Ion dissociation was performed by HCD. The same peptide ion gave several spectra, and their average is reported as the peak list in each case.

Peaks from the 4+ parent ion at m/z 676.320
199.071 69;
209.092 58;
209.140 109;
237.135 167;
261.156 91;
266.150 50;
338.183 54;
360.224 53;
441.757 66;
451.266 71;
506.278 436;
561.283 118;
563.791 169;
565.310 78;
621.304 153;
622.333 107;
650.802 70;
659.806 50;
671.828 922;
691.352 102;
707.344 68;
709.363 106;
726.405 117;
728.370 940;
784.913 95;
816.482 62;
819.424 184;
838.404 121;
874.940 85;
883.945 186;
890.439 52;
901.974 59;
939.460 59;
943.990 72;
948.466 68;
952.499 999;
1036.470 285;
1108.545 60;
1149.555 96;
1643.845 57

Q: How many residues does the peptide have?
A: It contains 23 residues.

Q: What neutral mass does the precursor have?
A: With 1.00728 as the proton mass, (m/z − 1.00728) × 4 = 2701.251 Da.

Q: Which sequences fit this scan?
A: HVTLNGSEES[Phospho]IITDDERPFVAHR (almost certain, 99%)

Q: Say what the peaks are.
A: 726.405 = y6, 441.757 = y7^2 +R, 506.278 = y8^2 +E, 563.791 = y9^2 +D, 621.304 = y10^2 +D, 671.828 = y11^2 +T, 728.370 = y12^2 +I, 784.913 = y13^2 +I, 237.135 = b2 +HV, 338.183 = b3 +T, 451.266 = b4 +L, 565.310 = b5 +N, 622.333 = b6 +G, 709.363 = b7 +S, 838.404 = b8 +E, 819.424 = y14-98^2, 883.945 = y15-98^2, 948.466 = y16-98^2, 691.352 = b7-18, 1036.470 = b10-98, 1149.555 = b11-98, 209.140 = a2

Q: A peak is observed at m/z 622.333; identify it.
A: m/z 622.333 is labelled b6, which refers to the first 6 residues (HVTLNG), charge 1+.

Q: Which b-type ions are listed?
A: b2, b3, b4, b5, b6, b7 and b8.